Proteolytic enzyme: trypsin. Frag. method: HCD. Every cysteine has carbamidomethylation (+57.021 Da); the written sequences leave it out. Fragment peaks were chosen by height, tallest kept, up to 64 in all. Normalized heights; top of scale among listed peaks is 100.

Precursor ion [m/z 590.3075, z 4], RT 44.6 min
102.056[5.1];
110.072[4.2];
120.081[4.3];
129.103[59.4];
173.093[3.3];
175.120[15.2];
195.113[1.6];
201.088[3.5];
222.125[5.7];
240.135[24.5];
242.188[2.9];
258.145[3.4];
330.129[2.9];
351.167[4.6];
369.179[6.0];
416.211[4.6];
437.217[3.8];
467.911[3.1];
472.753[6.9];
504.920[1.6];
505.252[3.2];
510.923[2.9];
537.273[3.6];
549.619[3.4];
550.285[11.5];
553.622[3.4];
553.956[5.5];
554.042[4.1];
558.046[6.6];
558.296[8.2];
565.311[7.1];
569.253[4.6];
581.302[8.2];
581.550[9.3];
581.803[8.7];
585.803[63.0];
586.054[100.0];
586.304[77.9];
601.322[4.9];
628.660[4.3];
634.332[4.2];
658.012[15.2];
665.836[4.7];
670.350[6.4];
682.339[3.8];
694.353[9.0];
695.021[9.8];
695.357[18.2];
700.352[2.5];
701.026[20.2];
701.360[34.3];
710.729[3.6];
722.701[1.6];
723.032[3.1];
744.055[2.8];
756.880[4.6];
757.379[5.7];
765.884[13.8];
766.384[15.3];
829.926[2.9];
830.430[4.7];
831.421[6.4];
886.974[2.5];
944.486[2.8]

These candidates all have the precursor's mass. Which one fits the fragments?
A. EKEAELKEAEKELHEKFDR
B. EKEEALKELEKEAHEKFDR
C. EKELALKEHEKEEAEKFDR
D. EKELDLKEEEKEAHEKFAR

(A)

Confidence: confident
Peaks accounted for:
  102.056 a1
  110.072 Imm-H
  120.081 Imm-F
  173.093 EA-CO internal
  175.120 y1
  201.088 EA internal
  240.135 b2-H2O
  242.188 LK internal
  258.145 b2
  330.129 EAE internal
  369.179 b3-H2O
  416.211 y6²⁺
  437.217 y3
  467.911 y11³⁺
  472.753 y7²⁺
  510.923 y12³⁺
  537.273 y8²⁺
  553.622 y13³⁺
  553.956 y13³⁺+i
  558.046 y18⁴⁺
  558.296 y18⁴⁺+i
  565.311 y4
  569.253 b5-H2O
  585.803 precursor-H2O⁴⁺
  586.054 precursor-NH3⁴⁺
  586.304 precursor-NH3⁴⁺+i
  601.322 y9²⁺
  634.332 y15³⁺
  658.012 y16³⁺
  665.836 y10²⁺
  682.339 b6-H2O
  694.353 y5
  700.352 b6
  701.026 y17³⁺
  701.360 y11²⁺
  756.880 y12-H2O²⁺
  757.379 y12-H2O²⁺+i
  765.884 y12²⁺
  766.384 y12²⁺+i
  829.926 y13²⁺
  830.430 y13²⁺+i
  831.421 y6